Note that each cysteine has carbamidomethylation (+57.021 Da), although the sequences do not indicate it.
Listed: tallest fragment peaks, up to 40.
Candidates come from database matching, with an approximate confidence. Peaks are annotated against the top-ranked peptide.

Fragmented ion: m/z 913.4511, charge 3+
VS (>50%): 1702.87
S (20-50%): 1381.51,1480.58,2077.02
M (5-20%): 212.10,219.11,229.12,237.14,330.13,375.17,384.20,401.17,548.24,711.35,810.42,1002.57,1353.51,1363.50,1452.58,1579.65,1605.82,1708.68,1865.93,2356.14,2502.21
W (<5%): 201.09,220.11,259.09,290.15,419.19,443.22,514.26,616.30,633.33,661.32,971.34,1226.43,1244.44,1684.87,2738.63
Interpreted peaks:
mz,ion
711.35,y7
810.42,y8
1605.82,y15
1702.87,y16
1865.93,y17
2077.02,y19
219.11,b2
290.15,b3
419.19,b4
548.24,b5
661.32,b6
1684.87,y16-H2O
2502.21,y23-NH3
633.33,a6
201.09,internal-AE
212.10,internal-PN
237.14,internal-HV
259.09,internal-EE
330.13,internal-AEE
375.17,internal-PNY
Match: FAAEEIPNYPPGYLEHVVSTSSTTK isolated at M+1 (high)
Modifications: none
Share of listed intensity explained: 62%
Observed mass: 2737.331 Da (M+1 peak)

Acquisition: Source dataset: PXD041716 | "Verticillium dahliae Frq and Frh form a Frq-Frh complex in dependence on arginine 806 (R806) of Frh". The sample derives from Verticillium dahliae JR2. Recorded for this sample: strain: JR2; material: mycelium; medium: simulated xylem medium; time: 2 days; extract: GFP pull-down eluate. enzyme=trypsin. Measured on Q Exactive HF. Fragment m/z values are singly charged equivalents where a charge could be assigned, and as recorded otherwise.